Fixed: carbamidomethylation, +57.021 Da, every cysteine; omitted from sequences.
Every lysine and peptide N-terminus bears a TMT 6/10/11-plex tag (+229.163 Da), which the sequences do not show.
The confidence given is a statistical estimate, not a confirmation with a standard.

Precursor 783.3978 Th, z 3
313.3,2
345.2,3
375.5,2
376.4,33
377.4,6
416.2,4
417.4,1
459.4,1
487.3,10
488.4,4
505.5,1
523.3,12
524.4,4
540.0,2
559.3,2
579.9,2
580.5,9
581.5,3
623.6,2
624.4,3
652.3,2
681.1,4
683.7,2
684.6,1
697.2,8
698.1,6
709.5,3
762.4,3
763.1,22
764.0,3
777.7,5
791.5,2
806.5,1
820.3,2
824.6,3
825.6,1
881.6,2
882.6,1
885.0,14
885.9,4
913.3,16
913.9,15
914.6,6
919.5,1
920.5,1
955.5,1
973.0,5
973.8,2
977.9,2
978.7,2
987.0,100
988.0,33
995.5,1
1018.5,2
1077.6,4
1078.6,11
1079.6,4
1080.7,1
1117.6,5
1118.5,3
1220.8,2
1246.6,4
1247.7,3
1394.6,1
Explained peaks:
m/z 376.4: y1 +K
m/z 523.3: y2 +F
m/z 580.5: y3 +G
m/z 709.5: y4 +E
m/z 824.6: y5 +D
m/z 1018.5: b7
m/z 1117.6: b8 +V
m/z 1246.6: b9 +E
m/z 763.1: b11++ +FM
m/z 885.0: b13++ +DE
m/z 913.3: b14++ +G
m/z 987.0: b15++ +F
m/z 777.7: parent-H2O+++
m/z 377.4: y1 isotope
m/z 524.4: y2 isotope
m/z 581.5: y3 isotope
m/z 825.6: y5 isotope
m/z 1118.5: b8 isotope
m/z 1247.7: b9 isotope
First choice: EADFVQVVEFMDEGFK
Assignment confidence: high
Other possibilities: none
Mods: only the fixed ones | Molecular formula: C102[13C]8H164N20[15N]2O32S | Calculated monoisotopic mass: 2347.1812 Da | Error: -4.1 ppm | Bond coverage: 8 of 15 | Protein match: Serine hydroxymethyltransferase (SHMT2, A0A671XUY7) | Species: Sparus aurata

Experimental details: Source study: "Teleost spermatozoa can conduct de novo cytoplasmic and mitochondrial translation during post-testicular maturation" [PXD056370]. Source organism: Sparus aurata. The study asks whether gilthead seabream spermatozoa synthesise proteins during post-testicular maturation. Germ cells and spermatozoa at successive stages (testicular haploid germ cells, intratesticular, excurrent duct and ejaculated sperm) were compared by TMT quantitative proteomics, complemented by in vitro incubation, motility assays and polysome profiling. The peptides result from digestion with trypsin. Note that fragmentation was by CID. Fragment m/z values are accurate only to about 0.5.